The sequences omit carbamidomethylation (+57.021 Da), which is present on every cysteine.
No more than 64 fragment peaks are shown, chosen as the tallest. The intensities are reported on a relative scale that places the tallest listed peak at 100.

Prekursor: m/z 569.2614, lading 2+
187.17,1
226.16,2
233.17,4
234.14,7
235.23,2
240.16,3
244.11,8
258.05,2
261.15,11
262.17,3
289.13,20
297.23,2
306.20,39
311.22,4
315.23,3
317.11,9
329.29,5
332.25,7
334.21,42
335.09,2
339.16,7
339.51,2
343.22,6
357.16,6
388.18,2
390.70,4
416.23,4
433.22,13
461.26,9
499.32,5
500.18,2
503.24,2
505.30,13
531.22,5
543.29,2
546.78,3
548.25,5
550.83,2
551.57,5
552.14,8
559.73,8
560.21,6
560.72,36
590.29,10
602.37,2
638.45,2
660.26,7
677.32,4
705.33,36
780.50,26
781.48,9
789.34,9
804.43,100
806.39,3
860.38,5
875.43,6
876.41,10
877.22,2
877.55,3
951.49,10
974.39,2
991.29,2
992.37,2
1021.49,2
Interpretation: WFVDEEANK [99%]
Modified residues: none
Formula: C52H72N12O17
Monoisotopic mass: 1136.5138 Da
Precursor error: -4.9 ppm
Matched intensity: 62%
Cleavages seen: 7 of 8
From protein: Calreticulin (AB1Y20_008697, A0AB34IS83)
Location: 52-60
Protein's organism: Prymnesium parvum
Peaks accounted for:
187.17,1 n/a
226.16,2 n/a
233.17,4 n/a
234.14,7 n/a
235.23,2 n/a
240.16,3 n/a
244.11,8 y_2-NH3
258.05,2 n/a
261.15,11 y_2
262.17,3 n/a
289.13,20 n/a
297.23,2 n/a
306.20,39 a_2
311.22,4 n/a
315.23,3 y_3-NH3
317.11,9 b_2-NH3
329.29,5 n/a
332.25,7 y_3
334.21,42 b_2
335.09,2 n/a
339.16,7 n/a
339.51,2 n/a
343.22,6 n/a
357.16,6 n/a
388.18,2 n/a
390.70,4 n/a
416.23,4 b_3-NH3
433.22,13 b_3
461.26,9 y_4
499.32,5 n/a
500.18,2 n/a
503.24,2 n/a
505.30,13 n/a
531.22,5 n/a
543.29,2 n/a
546.78,3 n/a
548.25,5 b_4
550.83,2 n/a
551.57,5 n/a
552.14,8 n/a
559.73,8 n/a
560.21,6 n/a
560.72,36 precursor-H2O^2
590.29,10 y_5
602.37,2 n/a
638.45,2 n/a
660.26,7 n/a
677.32,4 b_5
705.33,36 y_6
780.50,26 n/a
781.48,9 n/a
789.34,9 b_6-NH3
804.43,100 y_7
806.39,3 b_6
860.38,5 n/a
875.43,6 n/a
876.41,10 n/a
877.22,2 n/a
877.55,3 n/a
951.49,10 y_8
974.39,2 n/a
991.29,2 n/a
992.37,2 n/a
1021.49,2 n/a

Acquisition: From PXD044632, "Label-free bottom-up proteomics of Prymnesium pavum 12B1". Sample origin: Prymnesium parvum. The digest was prepared with trypsin. Fragment spectra were generated by CID and measured on Orbitrap Fusion. MS2 resolution: low (0.5 m/z tolerance).